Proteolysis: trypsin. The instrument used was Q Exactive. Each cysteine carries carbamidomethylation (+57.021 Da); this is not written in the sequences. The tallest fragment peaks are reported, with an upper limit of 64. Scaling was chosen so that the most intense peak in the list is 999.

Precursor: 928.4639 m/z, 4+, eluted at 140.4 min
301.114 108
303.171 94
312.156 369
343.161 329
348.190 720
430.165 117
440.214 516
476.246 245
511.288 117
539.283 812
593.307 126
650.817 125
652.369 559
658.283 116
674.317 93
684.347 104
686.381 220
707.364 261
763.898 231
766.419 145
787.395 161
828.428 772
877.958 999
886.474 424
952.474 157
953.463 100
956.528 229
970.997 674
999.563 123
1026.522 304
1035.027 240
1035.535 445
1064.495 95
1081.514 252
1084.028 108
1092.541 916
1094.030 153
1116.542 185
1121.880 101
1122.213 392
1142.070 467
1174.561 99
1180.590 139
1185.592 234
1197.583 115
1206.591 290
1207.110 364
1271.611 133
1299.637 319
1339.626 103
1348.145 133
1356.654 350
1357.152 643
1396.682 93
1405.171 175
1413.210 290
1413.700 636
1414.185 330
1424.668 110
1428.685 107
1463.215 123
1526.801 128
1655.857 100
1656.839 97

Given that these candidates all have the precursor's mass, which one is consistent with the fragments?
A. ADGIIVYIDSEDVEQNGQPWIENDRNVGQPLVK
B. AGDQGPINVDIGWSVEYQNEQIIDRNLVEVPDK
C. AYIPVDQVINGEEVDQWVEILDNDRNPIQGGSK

C, peptide AYIPVDQVINGEEVDQWVEILDNDRNPIQGGSK. b and y ions that find a matching peak: 0 for A, 1 for B and 27 for C.

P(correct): 99%
Peak assignments: 301.11 internal NGE | 312.16 internal PVD | 343.16 internal VDQ | 348.19 b3 | 440.21 internal PVDQ | 476.25 y5 | 539.28 internal PVDQV | 593.31 y11 2+ | 650.82 y12 2+ | 652.37 internal PVDQVI | 686.38 y7 | 707.36 y13 2+ | 763.90 y14 2+ | 787.40 b7 | 828.43 y15 2+ | 877.96 y16 2+ | 886.47 b8 | 956.53 y9 | 971.00 y17 2+ | 999.56 b9 | 1026.52 y18-NH3 2+ | 1035.03 y18 2+ | 1035.54 y18 2+ iso1 | 1084.03 y19-NH3 2+ | 1092.54 y19 2+ | 1121.88 y30 3+ | 1142.07 y20 2+ | 1185.59 y11 | 1197.58 y21-H2O 2+ | 1206.59 y21 2+ | 1299.64 b12 | 1348.15 y24-NH3 2+ | 1356.65 y24 2+ | 1357.15 y24 2+ iso1 | 1396.68 y13-NH3 | 1413.21 y25 2+ | 1413.70 y13 | 1428.69 b13 | 1526.80 y14 | 1655.86 y15